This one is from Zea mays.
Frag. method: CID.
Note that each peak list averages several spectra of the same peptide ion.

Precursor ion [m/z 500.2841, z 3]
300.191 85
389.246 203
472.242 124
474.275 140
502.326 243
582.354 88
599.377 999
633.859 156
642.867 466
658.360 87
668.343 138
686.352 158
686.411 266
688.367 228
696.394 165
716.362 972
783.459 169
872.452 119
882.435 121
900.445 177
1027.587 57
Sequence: DVTRPFPSPITLR, almost certain, 99%
PTMs: none | Theoretical neutral mass: 1497.8304 Da | Bond coverage: 7 of 12 | Residues the ladder does not order: D1-V2, T3-R4, P5-F6, T11-R13
Ions assigned: 599.377: y5 | 716.362: b6 | 642.867: y11++ | 686.411: y6 | 502.326: y4 | 688.367: a6 | 389.246: y3 | 900.445: b8 | 783.459: y7 | 633.859: y11-H2O++ | 472.242: b4 | 882.435: b8-H2O | 872.452: a8 | 582.354: y5-NH3 | 300.191: y5++ | 1027.587: y9